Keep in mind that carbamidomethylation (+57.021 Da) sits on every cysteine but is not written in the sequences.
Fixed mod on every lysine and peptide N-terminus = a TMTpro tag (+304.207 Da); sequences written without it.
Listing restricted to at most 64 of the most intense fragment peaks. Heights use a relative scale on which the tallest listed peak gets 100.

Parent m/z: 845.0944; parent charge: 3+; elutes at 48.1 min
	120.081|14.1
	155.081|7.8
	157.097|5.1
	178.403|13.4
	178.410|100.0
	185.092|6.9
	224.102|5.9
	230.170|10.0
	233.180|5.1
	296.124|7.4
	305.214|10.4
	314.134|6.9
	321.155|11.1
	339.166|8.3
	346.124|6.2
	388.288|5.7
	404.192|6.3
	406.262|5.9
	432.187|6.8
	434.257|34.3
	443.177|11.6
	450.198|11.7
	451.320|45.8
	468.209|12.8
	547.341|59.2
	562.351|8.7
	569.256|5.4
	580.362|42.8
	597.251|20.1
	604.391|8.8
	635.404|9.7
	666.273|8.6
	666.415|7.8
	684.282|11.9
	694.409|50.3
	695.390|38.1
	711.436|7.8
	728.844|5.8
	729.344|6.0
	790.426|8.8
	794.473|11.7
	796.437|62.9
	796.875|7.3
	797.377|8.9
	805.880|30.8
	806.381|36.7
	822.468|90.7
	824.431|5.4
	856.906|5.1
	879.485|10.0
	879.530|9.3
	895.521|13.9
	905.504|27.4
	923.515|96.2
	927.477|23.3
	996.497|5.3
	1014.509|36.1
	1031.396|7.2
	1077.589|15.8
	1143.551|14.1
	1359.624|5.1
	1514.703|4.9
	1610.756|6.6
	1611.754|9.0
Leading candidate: ELFQTPGPSEESMTDEK, probability 99%
PTMs: only the fixed ones; Molecular formula: C97[13C]14H175N21[15N]4O39S; Calculated monoisotopic mass: 2532.2551 Da; Species: Homo sapiens; Precursor neutral mass: 2532.261 Da; Stretches of unproven order: P6-G7, S9-E10
Peak labels:
120.081,imm(F)
155.081,internal PG
157.097,internal PS-CO
185.092,internal PS
296.124,internal PSE-H2O
305.214,whole tag
314.134,internal PSE
339.166,internal PGPS
346.124,internal SEE
406.262,a1
434.257,b1
443.177,internal PSEE
451.320,y1
468.209,internal PGPSE
547.341,b2
562.351,y2-H2O
580.362,y2
597.251,internal PGPSEE
666.415,a3
694.409,b3
695.390,y3
728.844,y10^2
729.344,y10^2 13C
794.473,a4
796.437,y4
796.875,y12-H2O^2
797.377,y12-H2O^2 13C
805.880,y12^2
806.381,y12^2 13C
822.468,b4
895.521,a5
905.504,b5-H2O
923.515,b5
927.477,y5
996.497,y6-H2O
1014.509,y6
1077.589,b7
1143.551,y7
1359.624,y9
1610.756,y12
1611.754,y12 13C

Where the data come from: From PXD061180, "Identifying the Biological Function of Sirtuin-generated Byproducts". Organism: Homo sapiens. Experimental condition: strain: HCT116; material: cell lysate; extract: soluble fraction after 48-58 °C heat gradient; multiplexed treatments: water control, O-acetyl-ADP-ribose, ADP-ribose, nicotinamide, NAD, AMP (1 mM each). The sample was digested using trypsin. Acquired on Orbitrap Fusion Lumos with HCD.